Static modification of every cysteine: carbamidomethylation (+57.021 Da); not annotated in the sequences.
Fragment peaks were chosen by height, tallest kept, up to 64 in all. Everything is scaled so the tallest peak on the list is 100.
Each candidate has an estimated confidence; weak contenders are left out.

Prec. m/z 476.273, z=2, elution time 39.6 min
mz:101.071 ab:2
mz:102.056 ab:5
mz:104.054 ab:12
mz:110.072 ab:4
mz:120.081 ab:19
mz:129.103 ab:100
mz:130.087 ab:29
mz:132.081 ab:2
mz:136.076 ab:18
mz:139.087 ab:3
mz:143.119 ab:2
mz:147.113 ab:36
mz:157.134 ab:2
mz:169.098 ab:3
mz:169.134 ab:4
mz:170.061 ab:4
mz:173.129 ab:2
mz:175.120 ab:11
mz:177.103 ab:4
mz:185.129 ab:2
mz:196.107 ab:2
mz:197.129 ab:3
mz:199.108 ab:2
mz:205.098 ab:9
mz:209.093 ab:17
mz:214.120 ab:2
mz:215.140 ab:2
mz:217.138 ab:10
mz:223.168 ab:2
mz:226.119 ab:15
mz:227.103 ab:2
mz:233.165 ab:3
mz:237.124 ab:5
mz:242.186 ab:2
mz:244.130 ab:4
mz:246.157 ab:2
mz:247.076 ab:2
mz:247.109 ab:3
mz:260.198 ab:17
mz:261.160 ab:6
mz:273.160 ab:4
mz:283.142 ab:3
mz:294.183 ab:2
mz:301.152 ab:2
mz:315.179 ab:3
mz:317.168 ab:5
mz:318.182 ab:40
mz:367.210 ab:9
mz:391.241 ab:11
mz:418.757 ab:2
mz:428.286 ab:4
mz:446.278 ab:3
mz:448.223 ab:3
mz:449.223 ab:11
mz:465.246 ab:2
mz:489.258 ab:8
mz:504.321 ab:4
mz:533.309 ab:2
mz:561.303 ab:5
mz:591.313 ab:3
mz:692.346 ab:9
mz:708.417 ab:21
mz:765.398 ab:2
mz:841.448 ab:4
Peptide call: DKGFIMIK [99%]
Elemental formula: C44H74N10O11S; Theoretical neutral mass: 950.5259 Da; Cleavages seen: 7 of 7; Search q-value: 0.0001; Order not shown by the fragments: none
Fragment annotation: {"104.054": "imm. M", "120.081": "imm. F", "129.103": "y1-H2O", "130.087": "y1-NH3", "147.113": "y1", "226.119": "b2-H2O", "227.103": "b2-NH3", "242.186": "y2-H2O", "244.130": "b2", "260.198": "y2", "273.160": "a3", "283.142": "b3-H2O", "301.152": "b3", "318.182": "internal GFI", "391.241": "y3", "418.757": "y7^2", "446.278": "internal KGFI", "448.223": "b4", "449.223": "internal GFIM", "504.321": "y4", "533.309": "a5", "561.303": "b5", "692.346": "b6", "708.417": "y6"}

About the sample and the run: Conditions of this sample: organism: Treponema sp. T19; material: cell pellet. The protease here was trypsin. These spectra were measured on Q Exactive.